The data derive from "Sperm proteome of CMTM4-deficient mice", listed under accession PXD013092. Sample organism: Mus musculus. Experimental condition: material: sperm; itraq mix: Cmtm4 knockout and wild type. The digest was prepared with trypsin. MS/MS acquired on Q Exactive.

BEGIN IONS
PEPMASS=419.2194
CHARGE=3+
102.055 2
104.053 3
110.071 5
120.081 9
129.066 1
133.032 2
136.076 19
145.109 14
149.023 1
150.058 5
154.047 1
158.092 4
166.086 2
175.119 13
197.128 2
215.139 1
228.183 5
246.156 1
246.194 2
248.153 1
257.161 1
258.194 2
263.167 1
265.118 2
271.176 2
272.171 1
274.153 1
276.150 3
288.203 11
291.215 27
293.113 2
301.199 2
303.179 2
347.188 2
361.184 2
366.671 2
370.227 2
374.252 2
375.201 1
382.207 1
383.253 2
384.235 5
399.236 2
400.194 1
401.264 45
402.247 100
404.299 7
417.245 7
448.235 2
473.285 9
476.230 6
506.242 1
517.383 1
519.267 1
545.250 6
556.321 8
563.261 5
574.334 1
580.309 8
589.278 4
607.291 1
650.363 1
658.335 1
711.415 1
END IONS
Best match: (+144.10)-MAESLYEIR
ID confidence: 99%
Runners-up: none
PTMs: an iTRAQ 4-plex tag on the N-terminus
Molecular formula: C52[13C]3H90N13[15N]O17S
Bonds covered: 8 of 8
Stretches of unproven order: none
Fragment matches:
imm(E)	102.06
imm(M)	104.05
imm(Y)	136.08
cleaved tag	145.11
y1-NH3	158.09
y1	175.12
a1	248.15
y2-NH3	271.18
b1	276.15
y2	288.20
b2	347.19
y6-NH3++	382.21
y3-H2O	399.24
y3	417.25
a3	448.24
b3	476.23
b4-H2O	545.25
b4	563.26
y4	580.31
b5-H2O	658.34